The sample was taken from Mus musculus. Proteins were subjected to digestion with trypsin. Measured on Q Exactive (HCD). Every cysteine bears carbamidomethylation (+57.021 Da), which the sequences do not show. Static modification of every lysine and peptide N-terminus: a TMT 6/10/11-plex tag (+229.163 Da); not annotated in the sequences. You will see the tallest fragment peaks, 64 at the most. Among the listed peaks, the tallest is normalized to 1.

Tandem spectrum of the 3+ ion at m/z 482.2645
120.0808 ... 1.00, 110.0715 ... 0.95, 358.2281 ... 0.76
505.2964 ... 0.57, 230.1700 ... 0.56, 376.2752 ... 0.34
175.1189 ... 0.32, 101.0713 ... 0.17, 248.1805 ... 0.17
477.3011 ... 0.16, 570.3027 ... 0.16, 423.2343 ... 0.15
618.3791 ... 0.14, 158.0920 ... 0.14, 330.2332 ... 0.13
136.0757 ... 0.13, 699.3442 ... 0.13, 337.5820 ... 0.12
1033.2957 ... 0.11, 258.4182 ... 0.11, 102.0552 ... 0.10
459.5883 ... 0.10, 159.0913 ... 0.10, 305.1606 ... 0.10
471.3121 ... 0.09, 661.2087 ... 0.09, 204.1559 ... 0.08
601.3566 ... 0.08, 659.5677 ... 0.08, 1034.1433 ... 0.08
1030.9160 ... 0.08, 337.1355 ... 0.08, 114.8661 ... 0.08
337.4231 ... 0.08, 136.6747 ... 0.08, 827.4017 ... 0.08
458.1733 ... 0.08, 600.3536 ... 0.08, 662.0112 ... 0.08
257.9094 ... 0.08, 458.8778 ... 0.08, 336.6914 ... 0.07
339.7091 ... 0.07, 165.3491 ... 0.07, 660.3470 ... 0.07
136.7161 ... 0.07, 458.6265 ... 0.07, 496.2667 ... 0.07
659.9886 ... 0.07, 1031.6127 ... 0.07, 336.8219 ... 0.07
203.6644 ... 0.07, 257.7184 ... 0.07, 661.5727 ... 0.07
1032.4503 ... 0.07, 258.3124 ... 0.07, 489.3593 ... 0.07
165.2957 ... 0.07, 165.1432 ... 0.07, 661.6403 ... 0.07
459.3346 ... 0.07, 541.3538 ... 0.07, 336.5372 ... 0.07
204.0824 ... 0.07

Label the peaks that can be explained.
101.0713 = imm. Q, 102.0552 = imm. E, 120.0808 = imm. F, 158.0920 = y1-NH3, 175.1189 = y1, 230.1700 = whole tag, 305.1606 = y2-NH3, 330.2332 = a1, 358.2281 = b1, 423.2343 = y3, 477.3011 = a2, 505.2964 = b2, 570.3027 = y4, 601.3566 = b3-NH3, 618.3791 = b3, 699.3442 = y5, 827.4017 = y6

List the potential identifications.
QFIQEFTFR
Certainty: 99%
Close rivals: -

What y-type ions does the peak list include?
y1, y3, y4, y5 and y6.